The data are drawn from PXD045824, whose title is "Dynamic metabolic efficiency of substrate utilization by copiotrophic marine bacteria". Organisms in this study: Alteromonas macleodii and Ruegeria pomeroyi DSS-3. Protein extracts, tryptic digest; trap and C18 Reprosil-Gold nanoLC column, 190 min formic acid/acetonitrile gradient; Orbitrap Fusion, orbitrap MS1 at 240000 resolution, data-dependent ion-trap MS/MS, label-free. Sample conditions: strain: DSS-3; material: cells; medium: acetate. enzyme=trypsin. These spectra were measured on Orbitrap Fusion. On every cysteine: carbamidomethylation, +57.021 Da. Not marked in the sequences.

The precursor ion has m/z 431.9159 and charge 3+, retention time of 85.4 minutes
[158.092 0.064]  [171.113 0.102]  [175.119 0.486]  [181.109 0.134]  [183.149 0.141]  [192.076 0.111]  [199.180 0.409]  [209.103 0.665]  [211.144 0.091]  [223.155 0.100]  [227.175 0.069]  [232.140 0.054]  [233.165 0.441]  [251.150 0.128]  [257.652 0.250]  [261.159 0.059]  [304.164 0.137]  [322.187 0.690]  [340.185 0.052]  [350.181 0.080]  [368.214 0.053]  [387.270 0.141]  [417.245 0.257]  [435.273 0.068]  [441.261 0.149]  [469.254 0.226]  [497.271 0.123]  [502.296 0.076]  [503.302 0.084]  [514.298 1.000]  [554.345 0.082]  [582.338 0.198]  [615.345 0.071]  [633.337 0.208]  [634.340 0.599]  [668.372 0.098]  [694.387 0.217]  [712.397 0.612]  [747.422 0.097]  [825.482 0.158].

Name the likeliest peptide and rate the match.
FIAHLPTPLER (99%)

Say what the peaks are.
y1-NH3 158.092, y1 175.119, internal AH-CO 181.109, internal LP-CO 183.149, internal AH 209.103, internal LP 211.144, internal HL-CO 223.155, a2 233.165, internal HL 251.150, y4++ 257.652, b2 261.159, y2 304.164, internal IAH 322.187, internal PLE 340.185, y3 417.245, internal IAHL 435.273, a4 441.261, b4 469.254, y4-NH3 497.271, y4 514.298, a5 554.345, b5 582.338, y5 615.345, y6-H2O 694.387, y6 712.397, y7 825.482

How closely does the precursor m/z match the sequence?
The error is +1.4 ppm, given a calculated m/z of 431.9153.